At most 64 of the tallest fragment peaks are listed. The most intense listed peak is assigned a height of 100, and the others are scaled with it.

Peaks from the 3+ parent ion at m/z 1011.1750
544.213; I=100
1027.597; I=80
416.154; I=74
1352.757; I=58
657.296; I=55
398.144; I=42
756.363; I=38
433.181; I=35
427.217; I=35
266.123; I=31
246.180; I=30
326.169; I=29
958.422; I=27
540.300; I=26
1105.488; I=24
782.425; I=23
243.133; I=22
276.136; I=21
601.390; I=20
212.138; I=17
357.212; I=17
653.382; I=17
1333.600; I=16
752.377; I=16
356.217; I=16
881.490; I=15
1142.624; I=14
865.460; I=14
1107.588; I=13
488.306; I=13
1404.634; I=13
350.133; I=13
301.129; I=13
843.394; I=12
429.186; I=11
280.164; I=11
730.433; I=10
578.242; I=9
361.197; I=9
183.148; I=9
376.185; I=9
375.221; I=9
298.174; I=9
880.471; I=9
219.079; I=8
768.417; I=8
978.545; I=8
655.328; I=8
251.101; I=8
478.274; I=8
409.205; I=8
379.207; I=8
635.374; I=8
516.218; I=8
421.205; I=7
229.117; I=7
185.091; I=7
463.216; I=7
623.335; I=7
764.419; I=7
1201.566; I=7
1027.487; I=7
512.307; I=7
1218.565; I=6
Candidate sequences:
1) DYHQLVSDFLDAM(ox)KPLDPSLELLEVK - 99%
PTMs: oxidation on M13; Elemental formula: C137H215N31O44S; Calculated monoisotopic mass: 3030.5260 Da; Source protein: TIGR02453 family protein (Fjoh_0215, A5FNG1); Protein positions: 35-60; Organism: Flavobacterium johnsoniae; Observed mass: 3030.503 Da; Stretches of unproven order: D1-H3, M13-K14, P15-L16, P18-L20, V25-K26
Annotation:
246.180 → y2
375.221 → y3
488.306 → y4
601.390 → y5
730.433 → y6
1027.597 → y9
1142.624 → y10
1352.757 → y12
416.154 → b3
544.213 → b4
657.296 → b5
756.363 → b6
843.394 → b7
958.422 → b8
1105.488 → b9
1218.565 → b10
1333.600 → b11
1404.634 → b12
357.212 → y3-H2O
398.144 → b3-H2O
251.101 → a2
516.218 → a4
185.091 → internal PS
219.079 → internal AM(ox)
229.117 → internal LD
243.133 → internal LE
266.123 → internal HQ
276.136 → internal M(ox)K
280.164 → internal PSL-H2O
298.174 → internal PSL
301.129 → internal YH
326.169 → internal PLD
350.133 → internal SDF
356.217 → internal LEL
376.185 → internal DFL
379.207 → internal HQL
427.217 → internal PSLE
429.186 → internal YHQ
463.216 → internal SDFL
478.274 → internal HQLV
540.300 → internal PSLEL
623.335 → internal PLDPSL
653.382 → internal PSLELL

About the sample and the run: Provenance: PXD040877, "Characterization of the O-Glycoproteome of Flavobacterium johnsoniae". The sample originates from Flavobacterium johnsoniae UW101. Conditions of this sample: strain: UW101; material: soluble fraction; extract: SDS-PAGE gel bands, trypsin digest. The protein sample was treated with trypsin for digestion. Spectra were acquired on Orbitrap Fusion Lumos.